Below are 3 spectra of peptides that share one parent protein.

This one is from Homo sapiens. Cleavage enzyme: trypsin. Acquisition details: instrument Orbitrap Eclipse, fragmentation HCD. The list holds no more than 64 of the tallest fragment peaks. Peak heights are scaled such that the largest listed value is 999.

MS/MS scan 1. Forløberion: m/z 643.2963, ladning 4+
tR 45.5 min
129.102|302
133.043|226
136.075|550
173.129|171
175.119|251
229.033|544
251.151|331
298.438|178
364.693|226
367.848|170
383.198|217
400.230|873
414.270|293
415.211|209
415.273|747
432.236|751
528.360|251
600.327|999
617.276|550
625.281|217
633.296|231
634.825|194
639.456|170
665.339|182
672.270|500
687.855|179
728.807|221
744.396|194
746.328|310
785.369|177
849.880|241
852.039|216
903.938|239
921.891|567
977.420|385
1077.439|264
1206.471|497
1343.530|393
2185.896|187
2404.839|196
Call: QRFPAQGSIEIHEDSEEGC(cam)PQR, confident
Annotated peaks:
y1	175.119
y3	400.230
y5	617.276
y6	746.328
y9	1077.439
y10	1206.471
y11	1343.530
y11^2+	672.270
y12^2+	728.807
y14^2+	849.880
y16^2+	921.891
b3	432.236
b5	600.327
b6^2+	364.693
y3-NH3	383.198
y17-NH3^2+	977.420
b3-NH3	415.211
b16-H2O^2+	903.938
internal IH	251.151
imm. C(cam)	133.043

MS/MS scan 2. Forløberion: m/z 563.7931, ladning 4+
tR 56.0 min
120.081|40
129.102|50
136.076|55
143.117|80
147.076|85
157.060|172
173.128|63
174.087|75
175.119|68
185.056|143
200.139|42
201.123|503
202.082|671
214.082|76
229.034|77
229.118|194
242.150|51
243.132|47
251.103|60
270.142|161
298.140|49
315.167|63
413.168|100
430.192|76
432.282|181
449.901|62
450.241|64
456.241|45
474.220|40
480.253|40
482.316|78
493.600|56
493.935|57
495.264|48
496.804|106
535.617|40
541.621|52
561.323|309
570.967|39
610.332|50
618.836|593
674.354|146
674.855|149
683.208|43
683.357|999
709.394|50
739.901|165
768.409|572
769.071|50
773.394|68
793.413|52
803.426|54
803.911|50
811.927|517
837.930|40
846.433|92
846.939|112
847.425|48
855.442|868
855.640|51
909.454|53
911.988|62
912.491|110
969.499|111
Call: SNIDISSGLEDEEPKRPLPR, confident
Annotated peaks:
y1	175.119
y7^2+	432.282
y8^2+	496.804
y9^2+	561.323
y10^2+	618.836
y11^2+	683.357
y12^2+	739.901
y12^3+	493.600
y13^2+	768.409
y14^2+	811.927
y14^3+	541.621
y15^2+	855.442
y16^2+	911.988
y17^2+	969.499
b2	202.082
b3	315.167
b4	430.192
y11-H2O^2+	674.354
y15-H2O^2+	846.433
b2-NH3	185.056
b3-NH3	298.140
b4-NH3	413.168
a2	174.087
internal IS-CO	173.128
internal IS	201.123
internal ID	229.118
internal LE	243.132
y12^3+ isotope	493.935
y11-H2O^2+ isotope	674.855
y15-H2O^2+ isotope	846.939
y16^2+ isotope	912.491

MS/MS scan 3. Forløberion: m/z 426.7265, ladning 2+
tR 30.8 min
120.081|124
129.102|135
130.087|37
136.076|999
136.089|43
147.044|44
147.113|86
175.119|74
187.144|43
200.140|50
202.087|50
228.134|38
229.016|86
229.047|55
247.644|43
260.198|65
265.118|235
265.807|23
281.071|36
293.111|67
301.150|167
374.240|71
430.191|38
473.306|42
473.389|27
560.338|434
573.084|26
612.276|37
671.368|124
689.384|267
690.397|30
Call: YESVNIK, confident
Annotated peaks:
y1	147.113
y2	260.198
y3	374.240
y4	473.306
y5	560.338
y6	689.384
b2	293.111
y1-H2O	129.102
y1-NH3	130.087
y6-H2O	671.368
a2	265.118
internal NI-CO	200.140
internal NI	228.134
internal SVN	301.150
internal ESVN	430.191
imm. Y	136.076

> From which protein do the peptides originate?
Membrane-associated phosphatidylinositol transfer protein 3 (PITPNM3, Q9BZ71).

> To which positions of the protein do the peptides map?
QRFPAQGSIEIHEDSEEGCPQR (102-123), SNIDISSGLEDEEPKRPLPR (321-340), YESVNIK (595-601).

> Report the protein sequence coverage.
A total of 49 of 974 residues (5%).